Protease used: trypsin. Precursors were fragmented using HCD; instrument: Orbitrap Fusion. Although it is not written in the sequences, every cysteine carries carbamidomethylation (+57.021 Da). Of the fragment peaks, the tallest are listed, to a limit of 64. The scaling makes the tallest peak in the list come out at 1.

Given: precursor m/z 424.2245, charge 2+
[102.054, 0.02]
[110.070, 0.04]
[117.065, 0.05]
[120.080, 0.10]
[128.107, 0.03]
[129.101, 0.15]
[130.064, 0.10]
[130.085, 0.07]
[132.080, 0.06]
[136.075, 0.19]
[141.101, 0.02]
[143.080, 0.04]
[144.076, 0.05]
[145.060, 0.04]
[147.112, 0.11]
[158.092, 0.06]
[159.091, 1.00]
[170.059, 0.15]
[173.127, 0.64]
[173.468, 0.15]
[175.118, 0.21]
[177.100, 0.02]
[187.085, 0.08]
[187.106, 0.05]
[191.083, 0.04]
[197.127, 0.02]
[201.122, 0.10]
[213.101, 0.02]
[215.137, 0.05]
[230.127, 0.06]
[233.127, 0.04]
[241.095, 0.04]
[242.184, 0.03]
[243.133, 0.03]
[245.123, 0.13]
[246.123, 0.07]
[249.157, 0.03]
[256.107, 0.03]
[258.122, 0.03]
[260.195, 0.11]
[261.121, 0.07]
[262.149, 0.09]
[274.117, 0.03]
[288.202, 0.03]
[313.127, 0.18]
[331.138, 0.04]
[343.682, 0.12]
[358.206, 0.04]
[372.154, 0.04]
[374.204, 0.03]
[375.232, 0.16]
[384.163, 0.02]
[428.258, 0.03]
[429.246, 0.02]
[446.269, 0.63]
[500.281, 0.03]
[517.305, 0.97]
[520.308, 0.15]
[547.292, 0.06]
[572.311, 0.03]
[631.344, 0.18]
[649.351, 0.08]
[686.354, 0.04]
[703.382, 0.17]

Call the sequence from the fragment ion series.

The neutral mass calculated from the precursor m/z 424.2245 and charge 2+ is 846.434 Da.

With water plus a proton (19.018) as the starting point, the y ladder from the C-terminus reads:
y1 175.118: +156.100 = R
y2 262.149: +87.031 = S
y3 375.232: +113.083 = L/I
y4 446.269: +71.037 = A
y5 517.305: +71.036 = A
y6 703.382: +186.077 = W
Subtracting the last y ion from MH+: 144.06 = possibly G + S

The b ions, taken from the N-terminus, build up from a proton (1.007):
b2 145.060: +144.053 = possibly G + S
b3 331.138: +186.078 = W

Together the steps give (144.053 Da)WAALSR, with each open stretch written as its mass. L = Leu or Ile.

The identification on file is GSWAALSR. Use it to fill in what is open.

144.053 Da is GS, whose residues add up to 144.053.
The peptide's calculated mass is 846.435 Da.

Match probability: 99%
Labelled peaks: 117.065: a2, 143.080: internal-AA, 145.060: b2, 158.092: y1-17, 159.091: immonium W, 173.127: internal-LS-28, 175.118: y1, 201.122: internal-LS, 230.127: internal-WA-28, 245.123: y2-17, 246.123: internal-SW-28, 256.107: internal-SW-18, 258.122: internal-WA, 262.149: y2, 274.117: internal-SW, 313.127: b3-18, 331.138: b3, 343.682: y6-17^2, 358.206: y3-17, 375.232: y3, 384.163: b4-18, 428.258: y4-18, 429.246: y4-17, 446.269: y4, 500.281: y5-17, 517.305: y5, 686.354: y6-17, 703.382: y6